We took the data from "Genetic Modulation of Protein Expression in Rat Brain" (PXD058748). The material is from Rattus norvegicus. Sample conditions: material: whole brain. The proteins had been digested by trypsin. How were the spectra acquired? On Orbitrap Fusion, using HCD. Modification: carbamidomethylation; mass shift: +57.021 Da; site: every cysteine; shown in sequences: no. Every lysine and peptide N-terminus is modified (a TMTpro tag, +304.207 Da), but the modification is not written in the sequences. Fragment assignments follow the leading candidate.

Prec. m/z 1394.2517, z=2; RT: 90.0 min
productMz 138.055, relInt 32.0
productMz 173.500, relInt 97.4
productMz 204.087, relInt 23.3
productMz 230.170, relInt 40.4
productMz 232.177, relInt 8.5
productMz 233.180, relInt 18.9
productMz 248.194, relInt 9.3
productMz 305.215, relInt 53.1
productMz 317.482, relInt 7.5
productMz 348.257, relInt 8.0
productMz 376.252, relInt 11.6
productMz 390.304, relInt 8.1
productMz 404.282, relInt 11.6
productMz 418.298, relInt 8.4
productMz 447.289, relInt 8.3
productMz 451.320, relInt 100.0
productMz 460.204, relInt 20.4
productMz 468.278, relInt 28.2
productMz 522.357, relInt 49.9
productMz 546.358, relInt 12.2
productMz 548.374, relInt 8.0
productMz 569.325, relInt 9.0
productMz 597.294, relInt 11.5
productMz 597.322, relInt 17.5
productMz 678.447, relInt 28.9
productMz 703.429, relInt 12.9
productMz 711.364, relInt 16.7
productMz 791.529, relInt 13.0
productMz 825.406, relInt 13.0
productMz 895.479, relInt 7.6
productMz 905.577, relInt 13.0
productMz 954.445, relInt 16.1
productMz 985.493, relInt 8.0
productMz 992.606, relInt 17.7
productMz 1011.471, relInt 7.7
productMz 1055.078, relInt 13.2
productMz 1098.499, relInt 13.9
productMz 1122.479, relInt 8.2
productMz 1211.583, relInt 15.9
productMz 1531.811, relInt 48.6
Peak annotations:
451.320	y1 +K
522.357	y2 +A
678.447	y4 +GV
791.529	y5 +L
905.577	y6 +N
992.606	y7 +S
468.278	b1 +Y
597.322	b2 +E
711.364	b3 +N
825.406	b4 +N
954.445	b5 +E
1011.471	b6 +G
1098.499	b7 +S
1211.583	b8 +L
569.325	a2
305.215	tag ion
Candidates:
1. YENNEGSLAETVAISNLGVAK (0.99)
PTMs: only the fixed ones; Formula: C109[13C]14H201N27[15N]4O41; Intensity explained: 48%; Backbone bonds with an ion: 14 of 20; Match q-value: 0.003; From protein: Cation-independent mannose-6-phosphate receptor (Igf2r, G3V824); Observed mass: 2786.489 Da; Order not shown by the fragments: A9-I14, G18-V19